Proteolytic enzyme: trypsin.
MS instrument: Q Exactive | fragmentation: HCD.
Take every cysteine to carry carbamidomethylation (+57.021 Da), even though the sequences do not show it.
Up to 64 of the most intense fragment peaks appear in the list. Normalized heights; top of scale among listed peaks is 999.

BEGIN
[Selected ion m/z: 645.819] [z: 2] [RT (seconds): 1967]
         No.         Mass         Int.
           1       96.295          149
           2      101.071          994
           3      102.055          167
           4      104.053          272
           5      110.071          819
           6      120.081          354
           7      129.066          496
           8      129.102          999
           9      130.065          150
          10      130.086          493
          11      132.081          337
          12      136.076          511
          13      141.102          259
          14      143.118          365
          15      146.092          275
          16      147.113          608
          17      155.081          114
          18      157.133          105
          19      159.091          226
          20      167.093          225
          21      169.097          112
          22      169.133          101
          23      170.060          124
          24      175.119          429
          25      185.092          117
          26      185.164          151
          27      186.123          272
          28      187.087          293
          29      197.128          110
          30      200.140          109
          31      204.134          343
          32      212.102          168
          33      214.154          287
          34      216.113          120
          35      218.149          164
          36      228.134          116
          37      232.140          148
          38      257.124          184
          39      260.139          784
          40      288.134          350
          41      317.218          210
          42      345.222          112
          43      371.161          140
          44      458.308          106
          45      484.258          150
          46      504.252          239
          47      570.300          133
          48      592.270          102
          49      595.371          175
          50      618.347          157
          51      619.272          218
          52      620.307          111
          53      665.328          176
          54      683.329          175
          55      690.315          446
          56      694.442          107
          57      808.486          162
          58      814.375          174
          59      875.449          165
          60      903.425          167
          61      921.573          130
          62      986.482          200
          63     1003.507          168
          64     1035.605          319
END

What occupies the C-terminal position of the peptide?
K, lysine.

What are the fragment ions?
  147.113 y1
  204.134 y2
  317.218 y3
  618.347 y6
  875.449 y8
  1003.507 y9
  288.134 b2
  129.102 y1-H2O
  130.086 y1-NH3
  186.123 y2-H2O
  986.482 y9-NH3
  260.139 a2
  101.071 Imm-Q
  102.055 Imm-E
  159.091 Imm-W

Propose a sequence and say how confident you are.
TWQEQTAELGK
Probability: 99%

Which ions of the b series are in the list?
b2.

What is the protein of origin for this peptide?
Galactose-1-phosphate uridylyltransferase (galT, P09148), residues 133 to 143.

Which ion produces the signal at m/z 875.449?
m/z 875.449 is due to y8, that is, the last 8 residues (EQTAELGK), charge 1+.